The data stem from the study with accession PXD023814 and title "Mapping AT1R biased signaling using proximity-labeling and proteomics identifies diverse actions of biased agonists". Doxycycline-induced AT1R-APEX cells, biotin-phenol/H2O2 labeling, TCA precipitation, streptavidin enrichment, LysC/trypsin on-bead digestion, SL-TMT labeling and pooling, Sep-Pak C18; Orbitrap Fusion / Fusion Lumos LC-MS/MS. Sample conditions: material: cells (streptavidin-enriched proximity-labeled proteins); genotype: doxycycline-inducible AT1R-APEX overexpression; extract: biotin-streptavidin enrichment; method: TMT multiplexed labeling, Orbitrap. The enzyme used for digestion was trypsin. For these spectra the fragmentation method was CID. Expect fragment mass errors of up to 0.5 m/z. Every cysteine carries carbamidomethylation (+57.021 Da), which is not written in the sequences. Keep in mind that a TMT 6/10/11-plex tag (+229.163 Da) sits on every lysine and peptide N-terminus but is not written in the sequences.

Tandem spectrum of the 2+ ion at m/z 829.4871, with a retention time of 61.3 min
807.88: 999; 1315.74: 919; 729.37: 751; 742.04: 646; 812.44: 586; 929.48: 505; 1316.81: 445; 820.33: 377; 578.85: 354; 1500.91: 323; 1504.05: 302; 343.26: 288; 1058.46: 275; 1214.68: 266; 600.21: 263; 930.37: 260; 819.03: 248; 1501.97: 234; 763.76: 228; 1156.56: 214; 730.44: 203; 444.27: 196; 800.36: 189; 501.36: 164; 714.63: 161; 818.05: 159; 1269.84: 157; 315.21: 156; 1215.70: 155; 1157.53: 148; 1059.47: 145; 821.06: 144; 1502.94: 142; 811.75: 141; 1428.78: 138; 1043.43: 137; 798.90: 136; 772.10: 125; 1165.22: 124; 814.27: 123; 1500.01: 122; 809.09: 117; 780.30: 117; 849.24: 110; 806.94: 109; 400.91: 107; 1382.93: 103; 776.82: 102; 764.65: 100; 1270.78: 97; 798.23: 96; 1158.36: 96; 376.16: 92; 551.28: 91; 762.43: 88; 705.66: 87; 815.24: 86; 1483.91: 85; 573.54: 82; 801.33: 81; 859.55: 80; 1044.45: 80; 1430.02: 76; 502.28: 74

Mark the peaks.
315.21 -> a1+ | 343.26 -> b1+ | 444.27 -> b2+ | 501.36 -> b3+ | 600.21 -> b4+ | 729.37 -> y6+ or b5+ | 800.36 -> b6+ | 801.33 -> b6+ iso1 | 820.33 -> parent-H2O++ | 929.48 -> y8+ | 930.37 -> y8+ iso1 | 1043.43 -> b8+ | 1044.45 -> b8+ iso1 | 1058.46 -> y9+ | 1059.47 -> y9+ iso1 | 1156.56 -> b9+ | 1214.68 -> y11+ | 1215.70 -> y11+ iso1 | 1269.84 -> b10+ | 1270.78 -> b10+ iso1 | 1315.74 -> y12+ | 1316.81 -> y12+ iso1 | 1382.93 -> b11+ | 1483.91 -> b12+

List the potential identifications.
1. ITGVEAENLLLTR: 0.99

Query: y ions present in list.
y8, y9, y11 and y12.

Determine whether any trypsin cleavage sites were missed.
None present.